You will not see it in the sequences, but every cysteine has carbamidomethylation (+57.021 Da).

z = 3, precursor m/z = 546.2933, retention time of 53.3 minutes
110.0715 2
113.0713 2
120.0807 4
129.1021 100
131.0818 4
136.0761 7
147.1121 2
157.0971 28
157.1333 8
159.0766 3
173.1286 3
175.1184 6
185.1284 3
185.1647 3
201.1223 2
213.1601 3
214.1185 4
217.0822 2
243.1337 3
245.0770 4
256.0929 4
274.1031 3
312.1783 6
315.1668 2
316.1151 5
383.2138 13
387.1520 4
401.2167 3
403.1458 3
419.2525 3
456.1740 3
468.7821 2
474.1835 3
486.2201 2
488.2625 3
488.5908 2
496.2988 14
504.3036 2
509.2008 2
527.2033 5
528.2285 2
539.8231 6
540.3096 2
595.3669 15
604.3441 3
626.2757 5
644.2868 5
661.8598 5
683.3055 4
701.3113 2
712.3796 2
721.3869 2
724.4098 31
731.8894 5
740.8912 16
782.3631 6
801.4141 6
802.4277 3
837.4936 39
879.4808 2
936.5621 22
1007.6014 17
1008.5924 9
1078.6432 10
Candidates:
1. GVGTDEAAVIEVLAHR - 99%
Formula: C70H117N21O24 | Calculated monoisotopic mass: 1635.8580 Da | Error: +0.0 ppm | Bond coverage: 14 of 15 | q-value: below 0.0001 | Order not fixed by the main ion series: G1-V2
Fragment assignments:
175.1184  y1 +R
312.1783  y2 +H
383.2138  y3 +A
496.2988  y4 +L
595.3669  y5 +V
724.4098  y6 +E
837.4936  y7 +I
419.2525  y7²⁺
936.5621  y8 +V
468.7821  y8²⁺
1007.6014  y9 +A
504.3036  y9²⁺
1078.6432  y10 +A
539.8231  y10²⁺
604.3441  y11²⁺ +E
661.8598  y12²⁺ +D
712.3796  y13²⁺ +T
740.8912  y14²⁺ +G
157.0971  b2 +GV
214.1185  b3 +G
315.1668  b4 +T
701.3113  b8
683.3055  b8-H2O
782.3631  b9-H2O
129.1021  a2
131.0818  GT-CO internal
157.1333  LA-CO internal
159.0766  GT internal
185.1284  LA internal
185.1647  VI-CO internal
213.1601  VI internal
217.0822  TD internal
243.1337  IE internal
245.0770  DE internal
256.0929  GTD-H2O internal
274.1031  GTD internal
316.1151  DEA internal
387.1520  DEAA internal
403.1458  GTDE internal
110.0715  Imm-H

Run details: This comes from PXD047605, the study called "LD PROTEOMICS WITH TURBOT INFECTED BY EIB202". Sample: Scophthalmus maximus. The sample: material: liver lipid droplets; time: 48 hours post-injection; treatment: PBS injection (control). Protein cleavage by trypsin. MS/MS on Q Exactive HF, fragmentation by HCD.